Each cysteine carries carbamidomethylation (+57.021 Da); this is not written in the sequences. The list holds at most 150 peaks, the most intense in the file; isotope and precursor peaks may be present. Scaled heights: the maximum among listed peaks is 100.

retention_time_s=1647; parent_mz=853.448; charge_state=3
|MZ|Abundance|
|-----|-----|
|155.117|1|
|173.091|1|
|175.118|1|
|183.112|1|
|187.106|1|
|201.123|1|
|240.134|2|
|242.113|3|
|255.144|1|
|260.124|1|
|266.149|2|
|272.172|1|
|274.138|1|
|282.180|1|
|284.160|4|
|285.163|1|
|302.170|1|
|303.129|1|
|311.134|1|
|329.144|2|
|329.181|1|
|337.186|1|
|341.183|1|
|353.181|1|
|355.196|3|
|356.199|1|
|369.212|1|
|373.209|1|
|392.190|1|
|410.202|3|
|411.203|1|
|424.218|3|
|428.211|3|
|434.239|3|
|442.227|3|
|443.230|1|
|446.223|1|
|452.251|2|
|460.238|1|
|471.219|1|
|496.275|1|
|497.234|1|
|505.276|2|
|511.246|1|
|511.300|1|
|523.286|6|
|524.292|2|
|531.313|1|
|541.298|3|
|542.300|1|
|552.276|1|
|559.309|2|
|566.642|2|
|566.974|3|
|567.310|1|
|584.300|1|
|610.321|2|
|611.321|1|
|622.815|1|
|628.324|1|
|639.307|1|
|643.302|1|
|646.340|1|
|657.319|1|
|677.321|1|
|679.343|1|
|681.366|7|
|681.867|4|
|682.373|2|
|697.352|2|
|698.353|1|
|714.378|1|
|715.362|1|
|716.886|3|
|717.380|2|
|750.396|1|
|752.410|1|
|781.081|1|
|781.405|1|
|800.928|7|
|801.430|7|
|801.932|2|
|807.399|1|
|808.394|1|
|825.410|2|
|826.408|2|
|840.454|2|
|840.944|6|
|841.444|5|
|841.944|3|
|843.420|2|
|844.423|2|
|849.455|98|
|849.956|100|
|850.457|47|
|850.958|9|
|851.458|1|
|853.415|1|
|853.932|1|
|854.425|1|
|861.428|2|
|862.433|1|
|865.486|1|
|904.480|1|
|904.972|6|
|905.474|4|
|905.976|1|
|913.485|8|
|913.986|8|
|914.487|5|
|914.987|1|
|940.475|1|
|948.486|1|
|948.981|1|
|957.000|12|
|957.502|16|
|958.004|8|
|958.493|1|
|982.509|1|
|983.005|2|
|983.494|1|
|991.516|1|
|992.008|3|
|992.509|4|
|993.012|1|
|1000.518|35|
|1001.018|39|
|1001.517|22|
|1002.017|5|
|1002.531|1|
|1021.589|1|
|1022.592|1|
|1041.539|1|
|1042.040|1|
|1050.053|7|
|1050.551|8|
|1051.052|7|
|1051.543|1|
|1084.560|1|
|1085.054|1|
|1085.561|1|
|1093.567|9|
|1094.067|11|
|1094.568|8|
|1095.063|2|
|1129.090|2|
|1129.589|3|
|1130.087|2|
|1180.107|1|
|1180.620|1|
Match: LSTASVSSQPPAAPNERPQSPALPR
Confidence: almost certain
Intensity explained: 90%
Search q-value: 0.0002
Protein: Acetyl-coA carboxylase (BN1205_071180, V4YZX5)
Protein positions: 1045-1069
Protein's organism: Toxoplasma gondii
Order not fixed by the main ion series: L1-S2, P14-E16, P18-L23
Identified fragments: y16++ 13C at 849.956 | y16++ at 849.455 | y16++ 13C2 at 850.457 | y19++ 13C at 1001.018 | y19++ at 1000.518 | y19++ 13C2 at 1001.517 | y18++ 13C at 957.502 | y18++ at 957.000 | y21++ 13C at 1094.067 | y21++ at 1093.567 | y16++ 13C3 at 850.958 | y17++ 13C at 913.986 | y17++ at 913.485 | y18++ 13C2 at 958.004 | y21++ 13C2 at 1094.568 | y20++ 13C at 1050.551 | y15++ at 800.928 | y15++ 13C at 801.430 | y20++ at 1050.053 | y12++ at 681.366 | y20++ 13C2 at 1051.052 | y16-NH3++ at 840.944 | y17-NH3++ at 904.972 | y16-NH3++ 13C at 841.444 | y17++ 13C2 at 914.487 | y19++ 13C3 at 1002.017 | y12++ 13C at 681.867 | b3-H2O at 284.160 | y17-NH3++ 13C at 905.474 | y19-NH3++ 13C at 992.509 | y19-NH3++ at 992.008 | internal SQPP at 410.202 | b4-H2O at 355.196 | b6-H2O at 541.298 | y13++ at 716.886 | internal PPAAP at 434.239 | internal STA-H2O at 242.113 | b5-H2O at 442.227 | y16-NH3++ 13C2 at 841.944 | y22++ 13C at 1129.589 | b9-H2O at 843.420 | b9 at 861.428 | y22++ at 1129.090 | internal PPA at 266.149 | y16-H2O++ at 840.454 | b6 at 559.309 | y21++ 13C3 at 1095.063 | y22++ 13C2 at 1130.087 | y15++ 13C2 at 801.932 | b9-H2O 13C at 844.423 | internal PAA at 240.134 | y12++ 13C2 at 682.373 | b10 at 958.493 | internal STA at 260.124 | y17-NH3++ 13C2 at 905.976 | y19-NH3++ 13C2 at 993.012 | internal PAL at 282.180 | y8 at 865.486 | internal PPAA at 337.186 | y14++ at 752.410 | y21-NH3++ at 1085.054 | y2 at 272.172 | b4 at 373.209 | y21-NH3++ 13C at 1085.561 | b5 at 460.238 | b2 at 201.123 | b3 at 302.170 | internal SPAL at 369.212 | y17++ 13C3 at 914.987 | b7 at 646.340 | b8-H2O at 715.362 | b7-H2O at 628.324 | y17-H2O++ at 904.480 | y2-NH3 at 255.144 | y9++ at 511.300 | y18-NH3++ 13C at 948.981 | y18-NH3++ at 948.486 | b5-H2O 13C at 443.230 | y20-NH3++ at 1041.539 | internal SVS at 274.138 | y19-H2O++ at 991.516 | b9 13C at 862.433 | internal SQPP 13C at 411.203 | internal SSQ at 303.129 | internal TA at 173.091 | b6-H2O 13C at 542.300 | y20-NH3++ 13C at 1042.040 | b10-H2O at 940.475 | y21-H2O++ at 1084.560 | b2-H2O at 183.112 | internal SV at 187.106 | a6 at 531.313 | b4-H2O 13C at 356.199 | y9 at 1021.589 | y9 13C at 1022.592 | b3-H2O 13C at 285.163 | y1 at 175.118

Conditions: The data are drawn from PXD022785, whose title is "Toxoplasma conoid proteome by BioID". Biological source: Toxoplasma gondii RH. The study sought to identify conoid-associated proteins in Toxoplasma gondii tachyzoites by proximity biotinylation (BioID). Three apical bait proteins (SAS6L, RNG2, MORN3) were fused to the biotin ligase BirA*, and streptavidin-enriched proteins were compared with those from the untagged parental line by label-free spectral counting. Enzyme: trypsin. What were the spectra measured on? Q Exactive.